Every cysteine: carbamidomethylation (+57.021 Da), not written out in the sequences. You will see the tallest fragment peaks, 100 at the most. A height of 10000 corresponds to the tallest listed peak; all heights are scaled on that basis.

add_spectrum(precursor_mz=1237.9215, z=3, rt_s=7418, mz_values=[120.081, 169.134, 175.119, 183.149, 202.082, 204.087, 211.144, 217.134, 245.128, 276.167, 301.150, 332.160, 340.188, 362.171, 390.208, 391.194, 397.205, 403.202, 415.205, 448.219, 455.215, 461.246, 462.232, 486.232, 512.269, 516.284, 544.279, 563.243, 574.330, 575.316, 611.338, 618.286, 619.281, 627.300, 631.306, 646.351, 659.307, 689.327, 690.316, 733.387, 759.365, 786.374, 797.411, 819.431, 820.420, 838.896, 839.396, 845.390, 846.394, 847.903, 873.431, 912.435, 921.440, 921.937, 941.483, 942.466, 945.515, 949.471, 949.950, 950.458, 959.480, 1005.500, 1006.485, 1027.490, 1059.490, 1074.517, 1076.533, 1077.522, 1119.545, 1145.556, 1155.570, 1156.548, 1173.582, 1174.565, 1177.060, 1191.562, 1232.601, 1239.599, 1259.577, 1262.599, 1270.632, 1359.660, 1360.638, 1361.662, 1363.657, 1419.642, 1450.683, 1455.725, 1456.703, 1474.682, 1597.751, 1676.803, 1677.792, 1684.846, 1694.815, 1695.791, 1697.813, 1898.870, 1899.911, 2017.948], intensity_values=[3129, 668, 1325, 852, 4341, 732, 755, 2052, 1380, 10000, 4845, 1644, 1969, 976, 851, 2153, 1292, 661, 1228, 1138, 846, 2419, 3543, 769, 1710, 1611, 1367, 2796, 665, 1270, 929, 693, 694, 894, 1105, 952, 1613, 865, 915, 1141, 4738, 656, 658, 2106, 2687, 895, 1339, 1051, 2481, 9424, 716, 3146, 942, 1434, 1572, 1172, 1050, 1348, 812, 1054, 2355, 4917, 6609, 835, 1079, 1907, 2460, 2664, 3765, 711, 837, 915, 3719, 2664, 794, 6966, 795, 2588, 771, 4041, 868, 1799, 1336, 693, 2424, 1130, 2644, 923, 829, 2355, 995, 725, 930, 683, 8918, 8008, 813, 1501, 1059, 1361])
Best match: SNVFDPVSLDVWDPLEGFPFSTANAGESSAIAN[+0.9840]TR [firm]
Elemental formula: C165H243N41O57
Matched intensity: 73%
Cleavages seen: 31 of 34
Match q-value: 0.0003
Residues the ladder does not order: S1-N2, P6-V7, P14-L15
What each peak is: {"120.081": "imm(F)", "175.119": "y1", "183.149": "internal PL-28", "202.082": "b2", "211.144": "internal PL", "217.134": "internal FP-28", "245.128": "internal FP", "276.167": "y2", "301.150": "b3", "332.160": "internal PFS", "340.188": "internal PLE", "362.171": "internal VFD", "391.194": "y3", "448.219": "b4", "455.215": "internal DPLE", "462.232": "y4", "512.269": "internal PVSLD", "544.279": "internal PLEGF", "563.243": "b5", "575.316": "y5", "611.338": "internal PVSLDV", "618.286": "internal PFSTAN", "646.351": "y6", "733.387": "y7", "759.365": "b7", "820.420": "y8", "838.896": "y17-18(2+)", "839.396": "y17-17(2+)", "846.394": "b8", "847.903": "y17(2+)", "912.435": "y18-18(2+)", "921.440": "y18(2+)", "921.937": "y18(2+) iso1", "941.483": "b9-18", "942.466": "b9-17", "949.471": "y9", "949.950": "y19(2+)", "950.458": "y19(2+) iso1", "959.480": "b9", "1006.485": "y10", "1059.490": "y11-18", "1074.517": "b10", "1077.522": "y11", "1119.545": "y22(2+)", "1155.570": "b11-18", "1156.548": "b11-17", "1173.582": "b11", "1177.060": "y23(2+)", "1191.562": "y12", "1262.599": "y13", "1359.660": "b12", "1363.657": "y14", "1450.683": "y15", "1474.682": "b13", "1597.751": "y16", "1676.803": "y17-18", "1677.792": "y17-17", "1684.846": "b15", "1694.815": "y17", "1697.813": "y32-17(2+)", "1898.870": "y19", "2017.948": "b18"}

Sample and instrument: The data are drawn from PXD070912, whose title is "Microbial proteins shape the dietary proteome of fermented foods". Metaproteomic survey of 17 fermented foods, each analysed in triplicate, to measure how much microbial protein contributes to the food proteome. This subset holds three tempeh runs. Experimental condition: material: tempeh; extract: SDS lysate, S-Trap tryptic peptides. Protease for the digest: trypsin. Instrument = Orbitrap Exploris 480; fragmentation = HCD.